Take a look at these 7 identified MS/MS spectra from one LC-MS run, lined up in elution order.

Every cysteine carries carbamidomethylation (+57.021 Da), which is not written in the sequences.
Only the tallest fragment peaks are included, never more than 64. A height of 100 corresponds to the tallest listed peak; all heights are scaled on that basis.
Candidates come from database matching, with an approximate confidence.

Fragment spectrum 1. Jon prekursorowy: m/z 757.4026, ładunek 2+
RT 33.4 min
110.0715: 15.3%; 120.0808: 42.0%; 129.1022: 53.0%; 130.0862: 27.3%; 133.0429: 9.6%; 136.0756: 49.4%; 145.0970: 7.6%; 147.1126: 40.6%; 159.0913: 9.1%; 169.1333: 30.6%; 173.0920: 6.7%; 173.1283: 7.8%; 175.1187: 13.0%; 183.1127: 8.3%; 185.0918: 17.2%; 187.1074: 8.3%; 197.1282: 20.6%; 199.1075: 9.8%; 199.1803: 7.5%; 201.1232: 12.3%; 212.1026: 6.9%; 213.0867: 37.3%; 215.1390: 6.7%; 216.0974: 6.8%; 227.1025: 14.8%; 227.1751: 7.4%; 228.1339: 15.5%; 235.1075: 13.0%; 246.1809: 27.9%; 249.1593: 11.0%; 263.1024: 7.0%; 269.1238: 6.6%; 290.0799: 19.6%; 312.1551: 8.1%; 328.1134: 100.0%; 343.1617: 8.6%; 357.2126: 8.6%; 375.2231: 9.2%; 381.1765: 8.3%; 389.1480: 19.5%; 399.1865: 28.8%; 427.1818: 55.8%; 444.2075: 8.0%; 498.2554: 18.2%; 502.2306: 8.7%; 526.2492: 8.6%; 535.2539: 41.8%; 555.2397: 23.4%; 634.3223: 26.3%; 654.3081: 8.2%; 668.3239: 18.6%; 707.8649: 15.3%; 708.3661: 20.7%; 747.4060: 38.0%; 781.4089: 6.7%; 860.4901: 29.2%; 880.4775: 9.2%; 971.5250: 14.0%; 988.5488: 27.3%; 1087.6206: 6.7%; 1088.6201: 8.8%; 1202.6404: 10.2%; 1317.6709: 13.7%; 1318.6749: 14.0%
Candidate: VPDDVQILVCEVK
Reliability: confident
Next best: nothing close
Precursor mass error: +3.2 ppm
Annotated peaks:
m/z 129.1022: y1-H2O
m/z 130.0862: y1-NH3
m/z 133.0429: imm(C(cam))
m/z 147.1126: y1
m/z 169.1333: a2
m/z 197.1282: b2
m/z 246.1809: y2
m/z 312.1551: b3
m/z 328.1134: int PDD
m/z 343.1617: int DVQ
m/z 357.2126: y3-H2O
m/z 375.2231: y3
m/z 389.1480: int VCE
m/z 399.1865: a4
m/z 427.1818: b4
m/z 498.2554: a5
m/z 502.2306: int LVCE
m/z 526.2492: b5
m/z 535.2539: y4
m/z 555.2397: int PDDVQ
m/z 634.3223: y5
m/z 654.3081: b6
m/z 668.3239: int PDDVQI
m/z 707.8649: y12²⁺
m/z 708.3661: y12²⁺ M+1
m/z 747.4060: y6
m/z 860.4901: y7
m/z 880.4775: b8
m/z 971.5250: y8-NH3
m/z 988.5488: y8
m/z 1087.6206: y9
m/z 1088.6201: y9 M+1
m/z 1202.6404: y10
m/z 1317.6709: y11
m/z 1318.6749: y11 M+1

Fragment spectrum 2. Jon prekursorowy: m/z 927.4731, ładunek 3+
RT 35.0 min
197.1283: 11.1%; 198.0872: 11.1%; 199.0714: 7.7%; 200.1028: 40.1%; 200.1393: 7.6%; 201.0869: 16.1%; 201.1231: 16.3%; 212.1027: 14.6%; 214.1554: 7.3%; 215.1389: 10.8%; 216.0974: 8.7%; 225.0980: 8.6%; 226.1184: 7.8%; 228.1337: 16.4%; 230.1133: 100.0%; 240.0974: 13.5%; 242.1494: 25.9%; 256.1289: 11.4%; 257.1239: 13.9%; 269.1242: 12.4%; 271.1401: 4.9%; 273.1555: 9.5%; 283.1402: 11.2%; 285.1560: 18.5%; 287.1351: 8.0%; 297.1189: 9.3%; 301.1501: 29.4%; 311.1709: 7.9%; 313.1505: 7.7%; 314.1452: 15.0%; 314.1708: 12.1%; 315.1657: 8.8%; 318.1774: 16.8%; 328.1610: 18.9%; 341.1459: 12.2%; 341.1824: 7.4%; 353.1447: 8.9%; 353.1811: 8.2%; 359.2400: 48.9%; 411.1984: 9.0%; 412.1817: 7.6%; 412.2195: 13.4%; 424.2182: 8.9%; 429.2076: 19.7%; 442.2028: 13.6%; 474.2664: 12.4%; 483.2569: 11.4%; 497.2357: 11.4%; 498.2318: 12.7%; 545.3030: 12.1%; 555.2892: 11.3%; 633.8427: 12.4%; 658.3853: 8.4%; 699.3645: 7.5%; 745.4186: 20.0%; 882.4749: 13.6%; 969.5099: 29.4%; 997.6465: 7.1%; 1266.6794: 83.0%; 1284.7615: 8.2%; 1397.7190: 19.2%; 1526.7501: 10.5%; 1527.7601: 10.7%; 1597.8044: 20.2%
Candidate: TGAAQSINAQQIAEMPSISHSIADIAR
Reliability: confident
Next best: nothing close
Precursor mass error: +1.9 ppm
Annotated peaks:
m/z 198.0872: int QS-H2O
m/z 200.1028: int AQ
m/z 200.1393: int IN-CO
m/z 201.0869: int AE
m/z 201.1231: int SI
m/z 212.1027: b3-H2O
m/z 214.1554: int QI-CO
m/z 216.0974: int QS
m/z 225.0980: int SH
m/z 228.1337: int IN
m/z 230.1133: b3
m/z 242.1494: int QI
m/z 257.1239: int QQ
m/z 269.1242: int AQS-H2O
m/z 271.1401: int AAQ
m/z 273.1555: y5²⁺
m/z 283.1402: b4-H2O
m/z 287.1351: int AQS
m/z 301.1501: b4
m/z 314.1452: int NAQ
m/z 314.1708: int IAE
m/z 315.1657: int SIN
m/z 328.1610: int AQQ
m/z 359.2400: y3
m/z 411.1984: b5-H2O
m/z 412.1817: b5-NH3
m/z 429.2076: b5
m/z 442.2028: int NAQQ
m/z 474.2664: y4
m/z 498.2318: b6-H2O
m/z 545.3030: y5
m/z 633.8427: y12²⁺
m/z 658.3853: y6
m/z 699.3645: y13²⁺
m/z 745.4186: y7
m/z 882.4749: y8
m/z 969.5099: y9
m/z 1266.6794: y12
m/z 1397.7190: y13
m/z 1526.7501: y14
m/z 1527.7601: y14 M+1
m/z 1597.8044: y15

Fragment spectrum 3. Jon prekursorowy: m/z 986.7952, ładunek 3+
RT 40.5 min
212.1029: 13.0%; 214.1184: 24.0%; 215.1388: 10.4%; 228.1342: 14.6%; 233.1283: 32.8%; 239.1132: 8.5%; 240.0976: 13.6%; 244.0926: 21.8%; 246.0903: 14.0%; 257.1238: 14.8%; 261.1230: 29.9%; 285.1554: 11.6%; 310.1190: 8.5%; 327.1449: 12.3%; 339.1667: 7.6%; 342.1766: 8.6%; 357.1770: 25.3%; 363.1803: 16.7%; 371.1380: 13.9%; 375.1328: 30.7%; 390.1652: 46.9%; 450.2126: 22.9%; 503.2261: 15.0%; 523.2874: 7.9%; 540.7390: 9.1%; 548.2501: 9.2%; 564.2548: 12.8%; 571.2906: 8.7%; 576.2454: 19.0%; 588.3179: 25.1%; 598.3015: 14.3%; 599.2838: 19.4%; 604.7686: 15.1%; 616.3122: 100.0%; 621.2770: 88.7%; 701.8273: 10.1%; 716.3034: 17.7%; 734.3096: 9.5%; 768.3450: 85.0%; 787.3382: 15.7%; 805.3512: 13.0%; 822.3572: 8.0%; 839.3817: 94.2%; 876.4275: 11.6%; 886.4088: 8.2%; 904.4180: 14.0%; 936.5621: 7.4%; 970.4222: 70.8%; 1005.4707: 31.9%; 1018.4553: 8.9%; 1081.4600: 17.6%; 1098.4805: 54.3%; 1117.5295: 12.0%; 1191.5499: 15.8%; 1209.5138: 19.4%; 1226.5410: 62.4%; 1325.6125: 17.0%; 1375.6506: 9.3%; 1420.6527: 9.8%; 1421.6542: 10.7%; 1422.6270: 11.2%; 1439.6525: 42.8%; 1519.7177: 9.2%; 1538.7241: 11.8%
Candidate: KMNEIPYEWGTAVNVQQM[Oxidation]AFGNSGDR
Reliability: fairly confident
Next best: nothing close
Precursor mass error: +6.8 ppm
Annotated peaks:
m/z 214.1184: int VN
m/z 228.1342: int VQ
m/z 233.1283: int PY-CO
m/z 244.0926: int NE
m/z 246.0903: int MN
m/z 257.1238: int QQ
m/z 261.1230: int PY
m/z 285.1554: int AVN
m/z 339.1667: int NEI-H2O
m/z 342.1766: int NVQ
m/z 357.1770: int NEI
m/z 375.1328: int MNE
m/z 503.2261: b4
m/z 540.7390: y10-H2O²⁺
m/z 548.2501: y5
m/z 576.2454: int PYEW
m/z 588.3179: a5
m/z 598.3015: b5-H2O
m/z 599.2838: b5-NH3
m/z 604.7686: y11-H2O²⁺
m/z 616.3122: b5
m/z 701.8273: b12-H2O²⁺
m/z 734.3096: y7-H2O
m/z 805.3512: y8-H2O
m/z 876.4275: b7
m/z 970.4222: y9
m/z 1005.4707: b8
m/z 1081.4600: y10-NH3
m/z 1098.4805: y10
m/z 1191.5499: b9
m/z 1209.5138: y11-NH3
m/z 1226.5410: y11
m/z 1325.6125: y12
m/z 1375.6506: y13-CH4SO
m/z 1420.6527: b12
m/z 1421.6542: y13-H2O
m/z 1422.6270: y13-NH3
m/z 1439.6525: y13
m/z 1519.7177: b13
m/z 1538.7241: y14

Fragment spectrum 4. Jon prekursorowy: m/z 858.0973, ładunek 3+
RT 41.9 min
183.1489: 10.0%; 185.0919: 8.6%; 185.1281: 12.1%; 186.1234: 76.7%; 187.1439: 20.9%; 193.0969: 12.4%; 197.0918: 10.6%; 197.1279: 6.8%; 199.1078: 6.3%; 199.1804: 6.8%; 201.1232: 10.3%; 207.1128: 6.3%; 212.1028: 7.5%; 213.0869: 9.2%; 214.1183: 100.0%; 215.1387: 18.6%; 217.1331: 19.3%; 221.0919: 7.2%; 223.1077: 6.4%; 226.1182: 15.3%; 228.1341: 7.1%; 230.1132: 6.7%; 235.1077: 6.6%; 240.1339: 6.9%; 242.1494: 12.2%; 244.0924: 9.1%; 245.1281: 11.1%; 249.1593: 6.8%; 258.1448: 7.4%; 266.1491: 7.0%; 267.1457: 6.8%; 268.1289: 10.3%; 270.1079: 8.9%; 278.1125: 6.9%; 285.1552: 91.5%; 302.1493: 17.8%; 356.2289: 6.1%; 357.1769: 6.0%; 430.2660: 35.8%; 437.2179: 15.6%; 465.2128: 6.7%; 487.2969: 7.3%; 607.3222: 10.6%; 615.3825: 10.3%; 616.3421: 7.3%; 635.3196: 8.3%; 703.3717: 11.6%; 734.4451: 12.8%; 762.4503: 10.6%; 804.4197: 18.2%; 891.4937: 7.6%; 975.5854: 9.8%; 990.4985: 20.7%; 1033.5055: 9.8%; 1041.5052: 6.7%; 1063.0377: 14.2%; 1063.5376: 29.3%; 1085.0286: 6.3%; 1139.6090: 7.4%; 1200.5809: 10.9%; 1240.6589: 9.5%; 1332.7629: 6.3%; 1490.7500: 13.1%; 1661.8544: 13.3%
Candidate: NVAYPFGYGLSYTTFEFGKPSVK
Reliability: fairly confident
Next best: nothing close
Precursor mass error: +0.6 ppm
Annotated peaks:
m/z 185.0919: int PS
m/z 186.1234: a2
m/z 193.0969: int GY-CO
m/z 197.0918: b2-NH3
m/z 201.1232: int LS
m/z 207.1128: int AY-CO
m/z 214.1183: b2
m/z 217.1331: int PF-CO
m/z 221.0919: int GY
m/z 235.1077: int AY
m/z 240.1339: int GLS-H2O
m/z 245.1281: int PF
m/z 258.1448: int GLS
m/z 267.1457: b3-H2O
m/z 268.1289: b3-NH3
m/z 278.1125: int GYG
m/z 285.1552: b3
m/z 302.1493: int PFG
m/z 430.2660: y4
m/z 465.2128: int YPFG
m/z 615.3825: y6
m/z 635.3196: int PFGYGL
m/z 762.4503: y7
m/z 891.4937: y8
m/z 1063.0377: y19²⁺
m/z 1063.5376: y19²⁺ M+1
m/z 1139.6090: y10
m/z 1240.6589: y11
m/z 1490.7500: y13

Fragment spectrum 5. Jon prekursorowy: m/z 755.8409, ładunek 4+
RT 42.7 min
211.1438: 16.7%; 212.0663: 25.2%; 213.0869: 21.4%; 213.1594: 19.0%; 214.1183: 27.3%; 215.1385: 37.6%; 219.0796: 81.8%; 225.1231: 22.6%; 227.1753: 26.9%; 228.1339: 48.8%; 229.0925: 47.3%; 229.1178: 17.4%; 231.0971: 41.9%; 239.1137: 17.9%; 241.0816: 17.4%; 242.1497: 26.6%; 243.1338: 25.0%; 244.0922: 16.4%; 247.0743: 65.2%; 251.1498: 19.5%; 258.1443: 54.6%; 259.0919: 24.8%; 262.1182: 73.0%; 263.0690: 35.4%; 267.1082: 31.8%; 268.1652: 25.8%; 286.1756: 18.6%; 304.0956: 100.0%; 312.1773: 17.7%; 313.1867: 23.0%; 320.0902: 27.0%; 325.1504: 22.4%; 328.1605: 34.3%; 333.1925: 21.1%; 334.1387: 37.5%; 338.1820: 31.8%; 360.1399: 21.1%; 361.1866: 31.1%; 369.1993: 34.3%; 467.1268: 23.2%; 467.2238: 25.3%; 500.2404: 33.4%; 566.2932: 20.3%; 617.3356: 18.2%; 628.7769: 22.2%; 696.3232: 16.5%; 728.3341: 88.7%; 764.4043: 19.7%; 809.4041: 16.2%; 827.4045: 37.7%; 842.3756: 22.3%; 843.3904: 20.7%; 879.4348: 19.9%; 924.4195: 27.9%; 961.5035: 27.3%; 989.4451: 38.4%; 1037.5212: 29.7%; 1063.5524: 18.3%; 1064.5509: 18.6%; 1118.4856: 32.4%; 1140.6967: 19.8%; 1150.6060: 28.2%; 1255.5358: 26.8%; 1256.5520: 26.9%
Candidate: DM[Oxidation]GM[Oxidation]TTEELNNVVVSLHEFNPMMGHR
Reliability: fairly confident
Next best: nothing close
Precursor mass error: +1.6 ppm
Annotated peaks:
m/z 263.0690: b2
m/z 268.1652: int VVS-H2O
m/z 286.1756: int VVS
m/z 312.1773: y2
m/z 313.1867: int NVV
m/z 320.0902: b3
m/z 328.1605: int NNV
m/z 338.1820: int SLH
m/z 360.1399: int TEE
m/z 369.1993: y3
m/z 467.1268: b4
m/z 467.2238: int SLHE
m/z 500.2404: y4
m/z 728.3341: y6
m/z 827.4045: y14²⁺
m/z 842.3756: y7
m/z 989.4451: y8
m/z 1118.4856: y9
m/z 1255.5358: y10

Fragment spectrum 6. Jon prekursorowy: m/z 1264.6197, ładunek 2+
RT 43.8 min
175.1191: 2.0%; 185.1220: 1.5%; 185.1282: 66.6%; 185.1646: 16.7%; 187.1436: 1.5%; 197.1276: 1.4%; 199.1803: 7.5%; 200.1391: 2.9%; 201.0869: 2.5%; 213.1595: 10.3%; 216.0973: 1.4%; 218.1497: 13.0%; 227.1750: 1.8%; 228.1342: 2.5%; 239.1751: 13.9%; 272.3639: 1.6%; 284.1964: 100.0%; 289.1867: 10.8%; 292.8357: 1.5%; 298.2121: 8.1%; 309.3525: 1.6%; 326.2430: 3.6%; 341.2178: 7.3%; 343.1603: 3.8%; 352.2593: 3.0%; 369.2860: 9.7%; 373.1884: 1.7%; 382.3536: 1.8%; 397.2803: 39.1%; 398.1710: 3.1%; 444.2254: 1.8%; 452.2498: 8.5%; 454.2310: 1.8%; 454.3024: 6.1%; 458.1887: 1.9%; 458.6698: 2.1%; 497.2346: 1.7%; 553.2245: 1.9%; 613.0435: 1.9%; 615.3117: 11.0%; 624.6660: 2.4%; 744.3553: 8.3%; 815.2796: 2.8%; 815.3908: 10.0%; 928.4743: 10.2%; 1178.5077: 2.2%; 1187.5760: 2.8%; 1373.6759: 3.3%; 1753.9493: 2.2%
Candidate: ALVIIGGDDSNTNACVLAEYYAAK
Reliability: fairly confident
Next best: nothing close
Precursor mass error: -0.6 ppm
Annotated peaks:
m/z 185.1282: b2
m/z 185.1646: int LV-CO
m/z 199.1803: int II-CO
m/z 200.1391: y2-H2O
m/z 201.0869: int AE
m/z 213.1595: int LV
m/z 216.0973: int NT
m/z 218.1497: y2
m/z 227.1750: int II
m/z 228.1342: int IGG
m/z 284.1964: b3
m/z 289.1867: y3
m/z 326.2430: int LVI
m/z 341.2178: int IIGG
m/z 343.1603: int IGGD
m/z 369.2860: a4
m/z 373.1884: int CVL
m/z 397.2803: b4
m/z 398.1710: int YYA
m/z 444.2254: int ACVL
m/z 452.2498: y4
m/z 615.3117: y5
m/z 744.3553: y6
m/z 815.3908: y7
m/z 928.4743: y8
m/z 1187.5760: y10

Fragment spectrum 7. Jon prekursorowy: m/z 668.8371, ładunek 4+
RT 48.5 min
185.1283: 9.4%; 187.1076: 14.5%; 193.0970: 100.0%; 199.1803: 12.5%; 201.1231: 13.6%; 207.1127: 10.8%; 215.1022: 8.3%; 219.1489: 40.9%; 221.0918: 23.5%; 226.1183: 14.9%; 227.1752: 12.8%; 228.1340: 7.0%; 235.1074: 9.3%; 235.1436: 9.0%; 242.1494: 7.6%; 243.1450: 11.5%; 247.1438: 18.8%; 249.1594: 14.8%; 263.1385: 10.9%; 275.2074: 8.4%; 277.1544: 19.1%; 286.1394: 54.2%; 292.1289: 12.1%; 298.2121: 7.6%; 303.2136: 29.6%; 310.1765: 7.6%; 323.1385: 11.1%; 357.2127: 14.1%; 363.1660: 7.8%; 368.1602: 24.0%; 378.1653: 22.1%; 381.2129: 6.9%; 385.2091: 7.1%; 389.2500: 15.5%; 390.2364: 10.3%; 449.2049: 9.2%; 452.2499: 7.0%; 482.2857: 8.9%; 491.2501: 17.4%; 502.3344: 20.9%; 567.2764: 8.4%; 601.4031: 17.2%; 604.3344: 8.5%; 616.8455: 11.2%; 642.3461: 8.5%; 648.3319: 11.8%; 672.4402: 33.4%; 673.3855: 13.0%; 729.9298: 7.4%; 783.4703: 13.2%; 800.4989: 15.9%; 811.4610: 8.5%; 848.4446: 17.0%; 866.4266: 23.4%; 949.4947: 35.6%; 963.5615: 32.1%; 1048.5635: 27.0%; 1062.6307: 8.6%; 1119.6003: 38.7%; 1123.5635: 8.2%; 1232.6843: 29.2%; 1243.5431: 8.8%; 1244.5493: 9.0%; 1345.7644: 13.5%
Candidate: GYFVMSDKWFDSFVYQAVINKK
Reliability: fairly confident
Next best: nothing close
Precursor mass error: +1.8 ppm
Annotated peaks:
m/z 193.0970: a2
m/z 221.0918: b2
m/z 275.2074: y2
m/z 363.1660: int YQA
m/z 368.1602: b3
m/z 389.2500: y3
m/z 449.2049: int DSFV
m/z 482.2857: y8²⁺
m/z 502.3344: y4
m/z 601.4031: y5
m/z 672.4402: y6
m/z 783.4703: y7-NH3
m/z 800.4989: y7
m/z 963.5615: y8
m/z 1062.6307: y9
m/z 1244.5493: b10-NH3
Probable second peptide in the scan: VADVYIVIAITSITEDKR (3+), giving b3 286.1394, y2 303.2136, b4 385.2091, y5 648.3319, y7 848.4446, y8 949.4947, y12 1345.7644

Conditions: Proteolytic enzyme: trypsin. These are HCD spectra acquired on Q Exactive.